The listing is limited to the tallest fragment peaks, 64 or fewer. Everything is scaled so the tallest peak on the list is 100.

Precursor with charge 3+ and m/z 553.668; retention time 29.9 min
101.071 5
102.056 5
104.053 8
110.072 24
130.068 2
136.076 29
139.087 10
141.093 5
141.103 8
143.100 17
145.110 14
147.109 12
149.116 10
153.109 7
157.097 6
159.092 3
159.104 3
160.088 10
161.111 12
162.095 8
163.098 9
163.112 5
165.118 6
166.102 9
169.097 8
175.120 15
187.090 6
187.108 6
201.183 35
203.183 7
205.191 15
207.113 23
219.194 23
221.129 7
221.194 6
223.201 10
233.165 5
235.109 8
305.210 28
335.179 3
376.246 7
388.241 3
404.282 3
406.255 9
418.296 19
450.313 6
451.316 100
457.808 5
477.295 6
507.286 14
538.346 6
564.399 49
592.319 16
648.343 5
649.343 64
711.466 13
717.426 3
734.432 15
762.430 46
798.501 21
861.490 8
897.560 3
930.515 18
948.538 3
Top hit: [+304.2054]-TADGIVSFLK[+304.2054], probability 99%
Formula: C62[13C]14H127N17[15N]2O21; Calculated monoisotopic mass: 1657.9864 Da; Intensity explained: 51%; Backbone bonds with an ion: 9 of 9; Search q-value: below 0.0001; Protein: Protein disulfide-isomerase (A0A3Q1H9U4); Protein positions: 101-110
What each peak is: 451.316 is y(1), 649.343 is b(4), 564.399 is y(2), 762.430 is b(5), 305.210 is tag ion, 207.113 is internal SF-CO, 798.501 is y(4), 930.515 is b(7)-H2O, 592.319 is b(3), 734.432 is a(5), 711.466 is y(3), 406.255 is b(1), 235.109 is internal SF, 861.490 is b(6), 169.097 is internal VS-H2O, 187.108 is internal VS, 477.295 is b(2), 897.560 is y(5), 948.538 is b(7)

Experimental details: The material is from Acanthochromis polyacanthus. The sample: material: whole brain; time: juvenile, 5 weeks old; extract: protein, tryptic peptides, SCX fractionated; mixed channels: control and elevated CO2 (short-term, long-term, inter-generational) for sensitive and tolerant parental phenotypes. The peptides result from digestion with trypsin. Data were collected on Q Exactive HF.